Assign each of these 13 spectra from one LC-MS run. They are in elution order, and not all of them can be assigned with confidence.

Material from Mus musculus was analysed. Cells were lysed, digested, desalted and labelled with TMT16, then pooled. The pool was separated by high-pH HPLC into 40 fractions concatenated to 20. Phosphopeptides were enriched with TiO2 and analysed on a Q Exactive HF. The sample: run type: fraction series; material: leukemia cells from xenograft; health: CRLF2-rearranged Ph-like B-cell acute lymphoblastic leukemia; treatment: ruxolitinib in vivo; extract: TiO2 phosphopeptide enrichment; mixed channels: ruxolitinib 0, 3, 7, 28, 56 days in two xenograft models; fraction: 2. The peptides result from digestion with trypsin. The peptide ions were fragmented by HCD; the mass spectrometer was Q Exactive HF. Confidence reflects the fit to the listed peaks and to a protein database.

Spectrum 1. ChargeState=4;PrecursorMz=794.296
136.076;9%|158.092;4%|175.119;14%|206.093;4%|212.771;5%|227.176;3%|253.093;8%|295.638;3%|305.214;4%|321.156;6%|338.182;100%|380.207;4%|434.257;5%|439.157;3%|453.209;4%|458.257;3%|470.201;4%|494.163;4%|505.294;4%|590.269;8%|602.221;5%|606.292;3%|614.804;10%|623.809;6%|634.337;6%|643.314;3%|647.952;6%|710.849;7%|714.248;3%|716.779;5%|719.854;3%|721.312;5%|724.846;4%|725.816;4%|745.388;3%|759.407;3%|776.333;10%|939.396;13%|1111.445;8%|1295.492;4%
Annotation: 175.119 [y1] | 338.182 [y2] | 453.209 [y3] | 590.269 [y4] | 295.638 [y4^2] | 776.333 [y6] | 939.396 [y7] | 470.201 [y7^2] | 1111.445 [y9] | 158.092 [y1-17] | 321.156 [y2-17] | 1295.492 [y11-98] | 716.779 [y12-98^2] | 759.407 [b4-98] | 380.207 [b4-98^2] | 458.257 [b5-98^2] | 623.809 [b8-98^2] | 253.093 [internal HD] | 439.157 [internal GEHD] | 136.076 [immonium Y] | 305.214 [whole tag]
Matches:
#1 [TMTpro]-RNS[Phospho]DRSEDGY[Phospho]HS[Phospho]DGDYGEHDYR - 80%
#2 [TMTpro]-RNS[Phospho]DRS[Phospho]EDGYHS[Phospho]DGDYGEHDYR - 10%
Localization is not certain.
Protein match: RNA-binding protein 5 (Rbm5, Q91YE7) | Position in protein: 67-88 | Protein's organism: Mus musculus | Precursor neutral mass: 3173.155 Da

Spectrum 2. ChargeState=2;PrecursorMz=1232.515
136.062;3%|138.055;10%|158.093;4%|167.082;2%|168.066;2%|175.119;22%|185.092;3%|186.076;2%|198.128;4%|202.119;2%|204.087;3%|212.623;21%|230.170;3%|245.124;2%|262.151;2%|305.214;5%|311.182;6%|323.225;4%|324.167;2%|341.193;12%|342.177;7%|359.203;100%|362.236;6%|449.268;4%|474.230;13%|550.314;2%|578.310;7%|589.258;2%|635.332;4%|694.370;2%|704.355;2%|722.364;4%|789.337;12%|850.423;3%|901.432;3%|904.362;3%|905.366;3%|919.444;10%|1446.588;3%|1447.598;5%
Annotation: 175.119 [y1] | 262.151 [y2] | 359.203 [y3] | 474.230 [y4] | 589.258 [y5] | 789.337 [y7] | 904.362 [y8] | 1446.588 [y14] | 362.236 [b1] | 449.268 [b2] | 578.310 [b3] | 635.332 [b4] | 722.364 [b5] | 850.423 [b6] | 158.093 [y1-17] | 245.124 [y2-17] | 341.193 [y3-18] | 342.177 [y3-17] | 704.355 [b5-18] | 919.444 [b7-98] | 550.314 [a3] | 694.370 [a5] | 167.082 [internal PS-18] | 185.092 [internal PS] | 305.214 [whole tag] | 905.366 [y8 iso1] | 1447.598 [y14 iso1]
Matches:
#1 [TMTpro]-GSEGSQS[Phospho]PGSSVDDAEDDPSR via the M+1 peak - 95%
Molecular formula: C87[13C]7H149N26[15N]2O47P | Share of listed intensity explained: 79% | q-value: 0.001 | Protein match: Zinc finger protein ZFPM1 (Zfpm1, O35615) | Position in protein: 675-695 | Protein's organism: Mus musculus | Precursor neutral mass: 2463.015 Da (M+1 peak)

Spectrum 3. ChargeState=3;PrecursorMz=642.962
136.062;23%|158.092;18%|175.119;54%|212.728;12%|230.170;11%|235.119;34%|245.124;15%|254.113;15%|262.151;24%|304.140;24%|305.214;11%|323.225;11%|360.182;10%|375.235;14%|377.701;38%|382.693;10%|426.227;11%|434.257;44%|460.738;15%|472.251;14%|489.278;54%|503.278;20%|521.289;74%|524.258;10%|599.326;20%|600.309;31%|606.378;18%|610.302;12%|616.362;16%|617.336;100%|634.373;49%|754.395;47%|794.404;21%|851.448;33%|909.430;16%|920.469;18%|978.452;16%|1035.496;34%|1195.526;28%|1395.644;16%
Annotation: 175.119 [y1] | 262.151 [y2] | 375.235 [y3] | 489.278 [y4] | 617.336 [y5] | 754.395 [y6] | 377.701 [y6^2] | 851.448 [y7] | 426.227 [y7^2] | 434.257 [b1] | 521.289 [b2] | 634.373 [b3] | 794.404 [b4] | 909.430 [b5] | 158.092 [y1-17] | 245.124 [y2-17] | 472.251 [y4-17] | 599.326 [y5-18] | 600.309 [y5-17] | 920.469 [y8-98] | 460.738 [y8-98^2] | 1035.496 [y9-98] | 1195.526 [y10-98] | 1395.644 [y12-98] | 503.278 [b2-18] | 616.362 [b3-18] | 978.452 [b6-98] | 606.378 [a3] | 610.302 [precursor-98^3] | 235.119 [internal PH] | 305.214 [whole tag]
Matches:
#1 [TMTpro]-ESLC[Carbamidomethyl]DS[Phospho]PHQNLSR - 99%
Molecular formula: C69[13C]7H125N22[15N]2O30PS | Share of listed intensity explained: 88% | Protein match: U2 snRNP-associated SURP motif-containing protein (U2surp, Q6NV83) | Position in protein: 62-74 | Protein's organism: Mus musculus | Precursor neutral mass: 1925.864 Da

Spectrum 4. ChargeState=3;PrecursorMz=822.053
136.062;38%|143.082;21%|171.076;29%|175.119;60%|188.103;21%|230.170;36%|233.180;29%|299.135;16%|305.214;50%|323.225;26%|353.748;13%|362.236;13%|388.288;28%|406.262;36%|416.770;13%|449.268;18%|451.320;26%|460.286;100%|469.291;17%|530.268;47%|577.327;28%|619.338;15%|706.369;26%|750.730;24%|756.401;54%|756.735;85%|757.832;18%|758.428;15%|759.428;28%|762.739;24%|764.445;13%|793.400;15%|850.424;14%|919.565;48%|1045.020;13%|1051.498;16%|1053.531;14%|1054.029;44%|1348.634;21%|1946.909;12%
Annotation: 175.119 [y1] | 353.748 [y3^2] | 406.262 [b1] | 577.327 [b3] | 706.369 [b4] | 793.400 [b5] | 850.424 [b6] | 1051.498 [b8] | 416.770 [y5-98^2] | 919.565 [y6-98] | 460.286 [y6-98^2] | 1348.634 [b11-98] | 756.401 [internal GS[Phospho]VK[TMTpro]] | 305.214 [whole tag]
Matches:
#1 [TMTpro]-TGNESGSNLS[Phospho]DSGS[Phospho]VK[TMTpro]R via the M+1 peak - 80%
#2 [TMTpro]-TGNESGSNLS[Phospho]DS[Phospho]GSVK[TMTpro]R via the M+1 peak - 10%
#3 [TMTpro]-TGNESGS[Phospho]NLSDSGS[Phospho]VK[TMTpro]R via the M+1 peak - 5%
Localization is not certain.
Precursor neutral mass: 2463.137 Da (M+1 peak)

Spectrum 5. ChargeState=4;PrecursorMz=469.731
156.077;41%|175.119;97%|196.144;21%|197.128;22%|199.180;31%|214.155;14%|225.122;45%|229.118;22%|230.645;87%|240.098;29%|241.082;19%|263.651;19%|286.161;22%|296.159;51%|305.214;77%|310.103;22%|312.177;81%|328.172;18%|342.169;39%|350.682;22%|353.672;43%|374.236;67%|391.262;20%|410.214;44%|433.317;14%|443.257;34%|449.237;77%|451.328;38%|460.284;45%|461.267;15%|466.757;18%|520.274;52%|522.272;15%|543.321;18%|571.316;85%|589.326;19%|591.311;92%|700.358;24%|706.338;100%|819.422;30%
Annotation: none made
Matches: none found
Precursor neutral mass: 1874.895 Da

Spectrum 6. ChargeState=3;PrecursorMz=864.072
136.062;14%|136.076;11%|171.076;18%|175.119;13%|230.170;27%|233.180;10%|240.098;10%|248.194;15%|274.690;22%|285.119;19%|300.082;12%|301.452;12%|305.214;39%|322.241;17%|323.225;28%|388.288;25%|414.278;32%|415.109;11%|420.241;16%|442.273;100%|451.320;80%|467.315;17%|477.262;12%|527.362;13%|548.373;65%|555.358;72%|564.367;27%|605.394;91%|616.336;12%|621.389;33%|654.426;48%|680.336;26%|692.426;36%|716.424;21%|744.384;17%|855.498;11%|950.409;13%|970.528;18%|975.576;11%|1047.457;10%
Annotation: 451.320 [y1] | 548.373 [y2] | 274.690 [y2^2] | 605.394 [y3] | 442.273 [b1] | 555.358 [b2] | 654.426 [b3] | 855.498 [b5] | 970.528 [b6] | 716.424 [y4-17] | 414.278 [a1] | 527.362 [a2] | 305.214 [whole tag]
Matches:
#1 [TMTpro]-HIVSNDS[Phospho]SDSDDEAQGPK[TMTpro] via the M+1 peak - 35%
#2 [TMTpro]-HIVSNDSS[Phospho]DSDDEAQGPK[TMTpro] via the M+1 peak - 30%
#3 [TMTpro]-HIVSNDSSDS[Phospho]DDEAQGPK[TMTpro] via the M+1 peak - 25%
Localization is not certain.
Protein match: Cytosolic phospholipase A2 (Pla2g4a, P47713) | Position in protein: 428-445 | Protein's organism: Mus musculus | Precursor neutral mass: 2589.194 Da (M+1 peak)

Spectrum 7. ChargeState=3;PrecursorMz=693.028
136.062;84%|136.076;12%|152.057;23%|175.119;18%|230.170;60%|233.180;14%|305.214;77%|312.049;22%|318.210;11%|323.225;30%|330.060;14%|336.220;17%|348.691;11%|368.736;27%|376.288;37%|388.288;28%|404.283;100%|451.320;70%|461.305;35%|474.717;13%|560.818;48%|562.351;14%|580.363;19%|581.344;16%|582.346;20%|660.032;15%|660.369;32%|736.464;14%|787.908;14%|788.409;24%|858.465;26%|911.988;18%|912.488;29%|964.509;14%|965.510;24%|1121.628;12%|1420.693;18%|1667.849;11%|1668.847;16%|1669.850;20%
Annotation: 451.320 [y1] | 580.363 [y2] | 736.464 [y3] | 368.736 [y3^2] | 404.283 [b1] | 461.305 [b2] | 858.465 [b6] | 562.351 [y2-18] | 560.818 [y7-98^2] | 787.908 [y12-98^2] | 376.288 [a1] | 660.032 [precursor-98^3] | 305.214 [whole tag] | 660.369 [precursor-98^3 iso1] | 788.409 [y12-98^2 iso1]
Matches:
#1 [TMTpro]-VGPNADS[Phospho]LSDREK[TMTpro] via the M+1 peak - 60%
#2 [TMTpro]-VGPNADSLS[Phospho]DREK[TMTpro] via the M+1 peak - 30%
Localization is not certain.
Protein match: Breast cancer type 1 susceptibility protein homolog (Brca1, P48754) | Position in protein: 337-349 | Protein's organism: Mus musculus | Precursor neutral mass: 2076.062 Da (M+1 peak)

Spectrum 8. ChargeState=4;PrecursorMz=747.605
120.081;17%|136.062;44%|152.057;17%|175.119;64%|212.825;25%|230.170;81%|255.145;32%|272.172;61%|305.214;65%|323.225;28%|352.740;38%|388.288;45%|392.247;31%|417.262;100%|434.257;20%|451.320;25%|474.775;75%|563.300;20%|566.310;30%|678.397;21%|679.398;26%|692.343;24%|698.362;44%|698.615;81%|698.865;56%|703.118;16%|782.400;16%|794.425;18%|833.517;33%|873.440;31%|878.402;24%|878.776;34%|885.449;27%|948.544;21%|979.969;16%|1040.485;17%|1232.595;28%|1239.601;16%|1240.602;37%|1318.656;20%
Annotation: 175.119 [y1] | 272.172 [y2] | 352.740 [y3^2] | 833.517 [y4] | 417.262 [y4^2] | 948.544 [y5] | 474.775 [y5^2] | 392.247 [b1] | 566.310 [b3] | 255.145 [y2-17] | 1318.656 [y9-98] | 782.400 [b5-98] | 1040.485 [b7-98] | 120.081 [immonium F] | 305.214 [whole tag]
Matches:
#1 [TMTpro]-SSSFS[Phospho]EEK[TMTpro]GES[Phospho]DDEK[TMTpro]PR via the M+1 peak - 90%
#2 [TMTpro]-SS[Phospho]SFSEEK[TMTpro]GES[Phospho]DDEK[TMTpro]PR via the M+1 peak - 5%
Localization is not certain.
Molecular formula: C101[13C]21H197N25[15N]6O50P2 | Share of listed intensity explained: 44% | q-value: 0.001 | Protein match: Apoptotic chromatin condensation inducer in the nucleus (Acin1, Q9JIX8) | Position in protein: 206-222 | Protein's organism: Mus musculus | Precursor neutral mass: 2986.391 Da (M+1 peak)

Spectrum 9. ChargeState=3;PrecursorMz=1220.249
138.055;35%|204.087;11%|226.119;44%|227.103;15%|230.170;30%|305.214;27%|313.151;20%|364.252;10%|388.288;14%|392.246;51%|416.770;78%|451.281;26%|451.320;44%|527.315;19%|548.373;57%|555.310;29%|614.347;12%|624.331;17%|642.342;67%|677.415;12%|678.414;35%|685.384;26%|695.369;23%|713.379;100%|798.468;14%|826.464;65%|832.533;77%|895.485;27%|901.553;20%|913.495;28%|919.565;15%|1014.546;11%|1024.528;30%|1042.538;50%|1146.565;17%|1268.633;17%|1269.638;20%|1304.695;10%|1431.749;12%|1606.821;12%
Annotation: 451.320 [y1] | 832.533 [y4] | 416.770 [y4^2] | 392.246 [b1] | 555.310 [b2] | 642.342 [b3] | 713.379 [b4] | 826.464 [b5] | 913.495 [b6] | 1042.538 [b7] | 1268.633 [b9] | 901.553 [y5-98] | 451.281 [y5-98^2] | 1431.749 [y11-98] | 624.331 [b3-18] | 695.369 [b4-18] | 895.485 [b6-18] | 1024.528 [b7-18] | 364.252 [a1] | 527.315 [a2] | 614.347 [a3] | 685.384 [a4] | 798.468 [a5] | 1014.546 [a7] | 226.119 [internal PQ] | 227.103 [internal EP] | 313.151 [internal PQS] | 305.214 [whole tag] | 1269.638 [b9 iso1]
Matches:
#1 [TMTpro]-SYSALSEPEPQSSASQSSGASEADS[Phospho]PRQK[TMTpro] via the M+2 peak - 90%
Molecular formula: C136[13C]14H241N38[15N]4O61P | Share of listed intensity explained: 80% | Protein match: Mediator of DNA damage checkpoint protein 1 (Mdc1, Q5PSV9) | Position in protein: 1419-1447 | Protein's organism: Mus musculus | Precursor neutral mass: 3657.725 Da (M+2 peak)

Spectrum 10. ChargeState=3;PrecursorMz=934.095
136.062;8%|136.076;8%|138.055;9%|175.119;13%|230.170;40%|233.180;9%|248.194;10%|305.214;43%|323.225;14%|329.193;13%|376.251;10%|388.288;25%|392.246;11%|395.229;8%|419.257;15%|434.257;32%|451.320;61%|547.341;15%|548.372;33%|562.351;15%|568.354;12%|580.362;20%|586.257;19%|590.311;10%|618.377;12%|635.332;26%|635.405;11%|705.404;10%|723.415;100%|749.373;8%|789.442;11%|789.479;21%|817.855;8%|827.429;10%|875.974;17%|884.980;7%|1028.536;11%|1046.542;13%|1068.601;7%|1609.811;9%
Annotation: 451.320 [y1] | 580.362 [y2] | 1068.601 [y6] | 827.429 [y11^2] | 419.257 [b1] | 635.332 [b3] | 749.373 [b4] | 562.351 [y2-18] | 789.479 [y4-18] | 305.214 [whole tag]
Matches:
#1 [TMTpro]-NTDNS[Phospho]DDNRAEDNFNLEK[TMTpro] via the M+1 peak - 90%
Molecular formula: C99[13C]14H178N29[15N]4O47P | Share of listed intensity explained: 31% | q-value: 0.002 | Protein match: Protein polybromo-1 (Pbrm1, Q8BSQ9) | Position in protein: 1112-1129 | Protein's organism: Mus musculus | Precursor neutral mass: 2799.263 Da (M+1 peak)

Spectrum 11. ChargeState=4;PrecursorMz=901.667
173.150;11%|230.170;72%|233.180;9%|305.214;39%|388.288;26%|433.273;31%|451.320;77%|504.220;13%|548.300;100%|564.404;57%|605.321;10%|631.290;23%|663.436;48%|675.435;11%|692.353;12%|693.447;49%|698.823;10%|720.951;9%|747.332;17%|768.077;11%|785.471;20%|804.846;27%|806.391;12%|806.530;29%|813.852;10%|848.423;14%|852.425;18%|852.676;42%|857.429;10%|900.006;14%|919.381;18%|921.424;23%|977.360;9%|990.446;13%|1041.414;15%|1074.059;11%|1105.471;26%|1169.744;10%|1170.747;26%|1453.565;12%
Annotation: 451.320 [y1] | 564.404 [y2] | 693.447 [y3] | 806.530 [y4] | 433.273 [b1] | 548.300 [b2] | 605.321 [b3] | 692.353 [b4] | 806.391 [b5] | 921.424 [b6] | 675.435 [y3-18] | 990.446 [b7-18] | 1105.471 [b8-18] | 631.290 [b9-18^2] | 813.852 [b12-98^2] | 305.214 [whole tag]
Matches:
#1 [TMTpro]-QN[Deamidated]GSNDSDRYS[Phospho]DNDEDS[Phospho]K[TMTpro]IELK[TMTpro] via the M+1 peak - 90%
Molecular formula: C124[13C]21H233N33[15N]6O62P2 | Share of listed intensity explained: 53% | Protein match: Lamina-associated polypeptide 2, isoforms beta/delta/epsilon/gamma (Tmpo, Q61029) | Position in protein: 173-194 | Protein's organism: Mus musculus | Precursor neutral mass: 3602.639 Da (M+1 peak)

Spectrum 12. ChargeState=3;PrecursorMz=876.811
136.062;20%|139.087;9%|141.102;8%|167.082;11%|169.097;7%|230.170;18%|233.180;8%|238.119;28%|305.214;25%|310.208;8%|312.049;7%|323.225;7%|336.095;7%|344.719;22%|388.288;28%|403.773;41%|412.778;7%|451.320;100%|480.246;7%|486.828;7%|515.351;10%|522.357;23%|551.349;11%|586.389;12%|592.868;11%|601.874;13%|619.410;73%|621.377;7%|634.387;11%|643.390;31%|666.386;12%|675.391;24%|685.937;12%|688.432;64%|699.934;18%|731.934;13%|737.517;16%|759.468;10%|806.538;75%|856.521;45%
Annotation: 451.320 [y1] | 522.357 [y2] | 619.410 [y3] | 310.208 [y3^2] | 737.517 [b1] | 688.432 [y4-98] | 344.719 [y4-98^2] | 759.468 [y5-98] | 856.521 [y6-98] | 806.538 [b2-98] | 403.773 [b2-98^2] | 551.349 [b5-98^2] | 601.874 [b6-98^2] | 675.391 [b7-98^2] | 731.934 [b8-98^2] | 141.102 [internal PA-28] | 169.097 [internal PA] | 336.095 [internal PAS[Phospho]] | 305.214 [whole tag]
Matches:
#1 [TMTpro]-K[TMTpro]S[Phospho]PPTTM[Oxidation]LLPAS[Phospho]PAK[TMTpro] via the M+1 peak - 65%
Precursor neutral mass: 2627.411 Da (M+1 peak)

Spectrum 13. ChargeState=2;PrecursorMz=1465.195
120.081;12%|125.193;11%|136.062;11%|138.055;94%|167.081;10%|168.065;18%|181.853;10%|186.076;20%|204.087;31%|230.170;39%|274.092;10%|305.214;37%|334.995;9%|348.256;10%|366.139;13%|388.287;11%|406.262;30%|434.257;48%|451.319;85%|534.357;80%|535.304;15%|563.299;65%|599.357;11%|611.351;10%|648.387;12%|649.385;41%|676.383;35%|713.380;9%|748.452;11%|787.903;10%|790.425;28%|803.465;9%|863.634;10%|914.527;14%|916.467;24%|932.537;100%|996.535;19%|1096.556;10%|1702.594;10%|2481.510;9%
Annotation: 451.319 [y1] | 713.380 [y3] | 996.535 [y6] | 434.257 [b1] | 563.299 [b2] | 676.383 [b3] | 790.425 [b4] | 534.357 [y2-64] | 649.385 [y3-64] | 748.452 [y4-64] | 932.537 [y6-64] | 916.467 [b6-98] | 406.262 [a1] | 535.304 [a2] | 648.387 [a3] | 120.081 [immonium F] | 305.214 [whole tag]
Matches:
#1 [TMTpro]-EELNGS[Phospho]FLNQTEADPSVDM[Oxidation]K[TMTpro] via the M+1 peak - 70%
#2 [TMTpro]-EELNGSFLNQT[Phospho]EADPSVDM[Oxidation]K[TMTpro] via the M+1 peak - 10%
Localization is not certain.
Protein match: Serine/arginine repetitive matrix protein 2 (Srrm2, Q8BTI8) | Position in protein: 1310-1329 | Protein's organism: Mus musculus | Precursor neutral mass: 2928.375 Da (M+1 peak)